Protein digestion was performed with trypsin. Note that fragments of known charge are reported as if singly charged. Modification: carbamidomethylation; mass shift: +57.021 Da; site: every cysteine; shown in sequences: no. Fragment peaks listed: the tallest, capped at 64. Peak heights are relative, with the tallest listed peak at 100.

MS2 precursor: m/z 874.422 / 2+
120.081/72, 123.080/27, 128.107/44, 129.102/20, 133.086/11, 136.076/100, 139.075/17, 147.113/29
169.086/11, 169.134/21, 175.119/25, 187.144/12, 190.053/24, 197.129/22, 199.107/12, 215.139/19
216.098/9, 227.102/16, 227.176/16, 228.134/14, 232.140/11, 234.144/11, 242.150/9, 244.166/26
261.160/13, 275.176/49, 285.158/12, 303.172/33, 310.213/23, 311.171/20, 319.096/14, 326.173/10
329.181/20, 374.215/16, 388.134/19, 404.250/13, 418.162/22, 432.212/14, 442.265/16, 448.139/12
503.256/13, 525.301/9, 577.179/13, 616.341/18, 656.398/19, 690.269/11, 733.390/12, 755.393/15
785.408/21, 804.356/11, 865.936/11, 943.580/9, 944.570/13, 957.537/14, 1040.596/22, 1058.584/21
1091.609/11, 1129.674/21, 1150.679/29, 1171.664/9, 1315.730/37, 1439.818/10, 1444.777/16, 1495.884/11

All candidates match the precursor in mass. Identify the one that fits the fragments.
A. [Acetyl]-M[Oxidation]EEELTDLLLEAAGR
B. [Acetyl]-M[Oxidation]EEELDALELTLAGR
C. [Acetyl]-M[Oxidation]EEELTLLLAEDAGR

A - [Acetyl]-M[Oxidation]EEELTDLLLEAAGR.

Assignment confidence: 99%
What each peak is: y1 (175.119), b1 (190.053), y2 (232.140), b2 (319.096), y4 (374.215), b3 (448.139), y5 (503.256), b4 (577.179), y6 (616.341), b5 (690.269), y9 (957.537), y10 (1058.584), y11 (1171.664)